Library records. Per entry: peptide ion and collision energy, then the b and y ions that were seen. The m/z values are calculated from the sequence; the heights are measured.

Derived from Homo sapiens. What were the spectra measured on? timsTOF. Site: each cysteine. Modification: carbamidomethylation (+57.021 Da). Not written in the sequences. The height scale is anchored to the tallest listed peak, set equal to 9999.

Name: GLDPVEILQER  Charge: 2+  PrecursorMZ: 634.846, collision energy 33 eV
286.140  1977 b3
304.162  689 y2
383.193  2333 b4
432.220  1600 y3
482.261  1422 b5
545.304  5776 y4
611.304  2822 b6
658.388  8022 y5
724.388  1666 b7
787.431  9999 y6
837.472  1489 b8
886.499  6664 y7
965.530  733 b9
983.552  5268 y8
1094.573  933 b10
1098.579  1466 y9

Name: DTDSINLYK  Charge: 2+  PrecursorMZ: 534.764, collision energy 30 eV
217.082  1775 b2
310.176  5732 y2
332.109  922 b3
419.141  853 b4
423.260  2014 y3
537.303  3225 y4
646.268  904 b6
650.387  4829 y5
737.419  6586 y6
759.352  973 b7
852.446  9999 y7
953.494  665 y8

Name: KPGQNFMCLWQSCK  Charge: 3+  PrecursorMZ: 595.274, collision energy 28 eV
307.143  7709 y2
394.175  3037 y3
522.234  3925 y4
631.794  4157 b10²⁺
672.346  9999 b6
708.313  4719 y5
803.387  1915 b7
821.397  2336 y6
963.418  1682 b8
981.428  2663 y7